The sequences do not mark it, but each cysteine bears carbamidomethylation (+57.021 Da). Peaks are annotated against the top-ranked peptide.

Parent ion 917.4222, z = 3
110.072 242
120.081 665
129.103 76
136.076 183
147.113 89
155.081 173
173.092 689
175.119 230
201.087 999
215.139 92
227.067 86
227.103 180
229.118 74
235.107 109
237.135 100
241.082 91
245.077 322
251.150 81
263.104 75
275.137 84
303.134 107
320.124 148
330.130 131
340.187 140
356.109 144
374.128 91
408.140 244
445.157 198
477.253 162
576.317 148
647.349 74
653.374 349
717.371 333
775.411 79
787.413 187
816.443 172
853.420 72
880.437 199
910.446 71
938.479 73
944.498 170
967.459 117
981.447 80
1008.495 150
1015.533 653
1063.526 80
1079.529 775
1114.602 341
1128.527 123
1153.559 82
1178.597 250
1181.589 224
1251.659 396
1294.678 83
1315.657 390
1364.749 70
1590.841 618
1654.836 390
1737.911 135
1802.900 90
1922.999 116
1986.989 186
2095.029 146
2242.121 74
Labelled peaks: 175.119 y1 +R; 717.371 y7; 880.437 y8 +Y; 1008.495 y9 +Q; 1079.529 y10 +A; 1178.597 y11 +V; 1315.657 y12 +H; 1654.836 y15 +PEI; 1986.989 y19; 1153.559 y22++ +FGD; 201.087 b2 +AE; 330.130 b3 +E; 445.157 b4 +D; 653.374 y7-CH4SO; 816.443 y8-CH4SO; 944.498 y9-CH4SO; 1015.533 y10-CH4SO; 1114.602 y11-CH4SO; 1251.659 y12-CH4SO; 1364.749 y13-CH4SO; 1590.841 y15-CH4SO; 1737.911 y16-CH4SO; 1922.999 y19-CH4SO; 2095.029 y21-CH4SO; 173.092 a2; 227.067 int ED-H2O; 227.103 int PE; 235.107 int DF-CO; 237.135 int HV; 245.077 int ED; 251.150 int IH; 263.104 int DF; 320.124 int DFG; 340.187 int PEI; 576.317 int PEIHV; 647.349 int PEIHVA; 110.072 immonium H; 120.081 immonium F; 136.076 immonium Y
Sequence: AEEDFGDGGAFPEIHVAQYPLGM[+15.9949]GAR
Conf.: 0.90
Mass error: +0.2 ppm; Intensity explained: 79%; Precursor neutral mass: 2749.245 Da; Order not shown by the fragments: A1-E2, F5-D7, G8-F11, P12-I14, P20-A25

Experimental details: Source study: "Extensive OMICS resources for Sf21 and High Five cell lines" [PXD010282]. Species in the dataset: Spodoptera frugiperda and Trichoplusia ni. Conditions of this sample: strain: Sf21; material: cells; extract: tryptic peptides, high pH reversed-phase prefractionated; method: MaxQuant Andromeda peak list, HCD FTMS. Protease for the digest: trypsin. Note that fragments of known charge are reported as if singly charged.